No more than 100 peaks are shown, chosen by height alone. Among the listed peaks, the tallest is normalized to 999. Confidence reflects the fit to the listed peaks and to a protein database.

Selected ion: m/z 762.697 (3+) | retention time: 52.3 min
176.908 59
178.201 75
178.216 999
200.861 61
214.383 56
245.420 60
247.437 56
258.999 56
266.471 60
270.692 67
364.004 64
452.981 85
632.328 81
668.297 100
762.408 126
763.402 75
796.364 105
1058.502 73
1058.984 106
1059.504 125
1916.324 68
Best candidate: VAGC(+57.02)SVHK(+114.04)GYAFVQYSNER (low)
Measured neutral mass: 2285.069 Da
Fragment matches: 668.297 is y5 | 796.364 is y6 | 1058.502 is y17²⁺

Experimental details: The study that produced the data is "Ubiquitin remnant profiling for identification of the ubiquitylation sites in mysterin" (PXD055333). The biological source of the sample is Homo sapiens. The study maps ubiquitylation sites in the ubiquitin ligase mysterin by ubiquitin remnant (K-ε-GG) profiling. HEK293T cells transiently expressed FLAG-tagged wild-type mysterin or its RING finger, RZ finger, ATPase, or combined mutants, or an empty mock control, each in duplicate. Recorded for this sample: strain: HEK293T; material: cells; extract: K-ε-GG ubiquitin remnant peptide enrichment. Digestion protease: trypsin. The spectra come from Orbitrap Fusion Lumos, and fragmentation was by HCD.